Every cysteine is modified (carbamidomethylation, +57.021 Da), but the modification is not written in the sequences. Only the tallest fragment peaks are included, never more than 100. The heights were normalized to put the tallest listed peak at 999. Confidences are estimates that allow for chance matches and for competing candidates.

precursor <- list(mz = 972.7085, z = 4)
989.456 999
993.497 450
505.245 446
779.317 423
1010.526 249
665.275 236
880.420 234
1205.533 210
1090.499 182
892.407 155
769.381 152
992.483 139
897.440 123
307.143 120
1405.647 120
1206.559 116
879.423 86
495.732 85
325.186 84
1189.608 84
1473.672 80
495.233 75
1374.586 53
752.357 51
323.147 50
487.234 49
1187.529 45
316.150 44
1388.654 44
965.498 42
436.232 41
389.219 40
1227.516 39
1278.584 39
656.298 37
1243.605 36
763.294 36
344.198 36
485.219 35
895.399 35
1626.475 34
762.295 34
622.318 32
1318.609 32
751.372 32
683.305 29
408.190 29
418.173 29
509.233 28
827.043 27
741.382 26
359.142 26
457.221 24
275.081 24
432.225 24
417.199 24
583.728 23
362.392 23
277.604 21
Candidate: QLFWGHQIPVFTCENNHQFVSLDTPLNCPTCK [highly likely, 90%]
PTMs: only the fixed ones
Calculated monoisotopic mass: 3886.8018 Da
Precursor mass error: +0.8 ppm
Matched intensity: 84%
Bond coverage: 15 of 31
Observed mass: 3886.805 Da
Assigned peaks: y8 at 989.456, b8-NH3 at 993.497, y4 at 505.245, y6 at 779.317, b8 at 1010.526, y5 at 665.275, b7-NH3 at 880.420, y10 at 1205.533, y9 at 1090.499, y7 at 892.407, b6 at 769.381, b7 at 897.440, y2 at 307.143, y12 at 1405.647, b7-H2O at 879.423, y8++ isotope at 495.732, int(PLN) at 325.186, b10-NH3 at 1189.608, y8++ at 495.233, b6-NH3 at 752.357, int(GHQ) at 323.147, y4-H2O at 487.234, y10-H2O at 1187.529, int(SLD) at 316.150, int(GHQI) at 436.232, b3 at 389.219, int(PVF) at 344.198, int(PLNC) at 485.219, y6-NH3 at 762.295, y11 at 1318.609, b6-H2O at 751.372, y3 at 408.190, int(WGHQ) at 509.233, a6 at 741.382, int(CPT) at 359.142, int(NC) at 275.081, int(SLDT) at 417.199

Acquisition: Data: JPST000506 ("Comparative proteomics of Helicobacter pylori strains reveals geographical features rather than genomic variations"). Recorded for this sample: organism: Helicobacter pylori. The proteins had been digested by trypsin.